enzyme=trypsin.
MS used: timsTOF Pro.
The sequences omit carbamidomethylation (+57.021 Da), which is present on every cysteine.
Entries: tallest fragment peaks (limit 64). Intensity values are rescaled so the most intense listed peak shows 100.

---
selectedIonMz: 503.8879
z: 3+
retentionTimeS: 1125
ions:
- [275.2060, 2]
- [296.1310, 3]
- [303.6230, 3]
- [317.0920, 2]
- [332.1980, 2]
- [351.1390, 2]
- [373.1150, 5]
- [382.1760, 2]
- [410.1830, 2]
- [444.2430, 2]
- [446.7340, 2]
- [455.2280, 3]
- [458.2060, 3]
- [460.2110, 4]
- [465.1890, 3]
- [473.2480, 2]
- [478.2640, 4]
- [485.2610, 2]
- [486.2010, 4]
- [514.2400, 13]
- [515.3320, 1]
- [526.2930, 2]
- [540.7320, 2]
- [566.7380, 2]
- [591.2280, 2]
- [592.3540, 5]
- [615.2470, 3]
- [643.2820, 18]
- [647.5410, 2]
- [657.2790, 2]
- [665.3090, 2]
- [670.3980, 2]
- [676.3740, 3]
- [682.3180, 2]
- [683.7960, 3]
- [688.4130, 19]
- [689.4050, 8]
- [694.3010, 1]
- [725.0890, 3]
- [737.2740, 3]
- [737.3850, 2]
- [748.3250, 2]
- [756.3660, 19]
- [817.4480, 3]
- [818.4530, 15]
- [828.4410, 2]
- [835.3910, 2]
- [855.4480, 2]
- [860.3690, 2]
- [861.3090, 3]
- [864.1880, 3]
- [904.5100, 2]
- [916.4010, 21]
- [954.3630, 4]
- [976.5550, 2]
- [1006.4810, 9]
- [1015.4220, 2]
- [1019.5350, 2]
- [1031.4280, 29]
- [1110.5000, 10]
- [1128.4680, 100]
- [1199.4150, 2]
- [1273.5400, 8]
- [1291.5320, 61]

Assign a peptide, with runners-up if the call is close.
FAYPDCLESHDR (prob. 0.99)

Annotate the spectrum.
1128.4680 is y9 | 1291.5320 is y10 | 1031.4280 is y8 | 916.4010 is y7 | 756.3660 is y6 | 643.2820 is y5 | 514.2400 is y4 | 1273.5400 is y10-H2O | 486.2010 is int PDCL | 615.2470 is int PDCLE | 382.1760 is b3 | 410.1830 is y3-NH3

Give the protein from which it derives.
V-type proton ATPase subunit a (AM587_10011593, A0A0W8CCU0), residues 506 to 517 (other genes whose proteins hold it: 1).

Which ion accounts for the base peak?
m/z 1128.4680, ion y9, the last 9 residues (PDCLESHDR), charge 1+.

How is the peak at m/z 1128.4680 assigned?
That's y9 at m/z 1128.4680, in other words the last 9 residues (PDCLESHDR), charge 1+.